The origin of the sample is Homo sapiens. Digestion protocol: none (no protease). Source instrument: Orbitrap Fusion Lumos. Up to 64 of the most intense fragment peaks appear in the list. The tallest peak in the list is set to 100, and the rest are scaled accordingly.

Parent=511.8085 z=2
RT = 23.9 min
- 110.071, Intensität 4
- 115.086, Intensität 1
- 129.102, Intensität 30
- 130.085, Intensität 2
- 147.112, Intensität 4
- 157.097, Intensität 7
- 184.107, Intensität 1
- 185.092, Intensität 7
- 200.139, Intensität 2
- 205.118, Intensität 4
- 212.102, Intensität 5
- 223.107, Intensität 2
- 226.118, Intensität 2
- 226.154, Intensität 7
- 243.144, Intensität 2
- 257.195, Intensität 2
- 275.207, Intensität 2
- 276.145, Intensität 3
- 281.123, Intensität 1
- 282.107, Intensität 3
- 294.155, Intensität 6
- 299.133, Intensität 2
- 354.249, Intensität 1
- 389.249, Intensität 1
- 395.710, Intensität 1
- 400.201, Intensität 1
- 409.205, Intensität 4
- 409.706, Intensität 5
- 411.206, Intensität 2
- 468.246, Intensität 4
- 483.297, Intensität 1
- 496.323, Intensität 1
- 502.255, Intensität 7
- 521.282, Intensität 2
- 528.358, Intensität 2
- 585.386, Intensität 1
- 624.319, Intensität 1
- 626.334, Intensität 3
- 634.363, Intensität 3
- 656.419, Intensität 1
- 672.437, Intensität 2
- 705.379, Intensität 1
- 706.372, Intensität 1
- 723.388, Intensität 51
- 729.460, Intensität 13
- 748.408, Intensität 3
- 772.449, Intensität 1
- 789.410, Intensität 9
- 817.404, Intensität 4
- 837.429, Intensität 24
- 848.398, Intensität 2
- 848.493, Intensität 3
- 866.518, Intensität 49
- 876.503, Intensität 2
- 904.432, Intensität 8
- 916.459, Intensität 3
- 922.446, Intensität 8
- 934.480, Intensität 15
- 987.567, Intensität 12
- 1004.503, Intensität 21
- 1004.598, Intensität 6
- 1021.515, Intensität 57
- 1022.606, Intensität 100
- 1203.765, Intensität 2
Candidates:
#1 GVHGGLINKK: 99%
Formula: C45H79N15O12
Bonds covered: 8 of 9
Protein: Profilin-1 (PFN1, P07737)
Residues: 118-127
Protein's organism: Homo sapiens
Stretches of unproven order: G5-L6
Identified fragments: 110.07 [imm(H)]; 129.10 [a2]; 130.09 [y1-NH3]; 147.11 [y1]; 157.10 [b2]; 257.20 [y2-H2O]; 275.21 [y2]; 276.15 [b3-H2O]; 294.16 [b3]; 389.25 [y3]; 483.30 [y9++]; 521.28 [b6]; 634.36 [b7]; 672.44 [y6]; 729.46 [y7]; 748.41 [b8]; 866.52 [y8]; 876.50 [b9]; 1022.61 [p]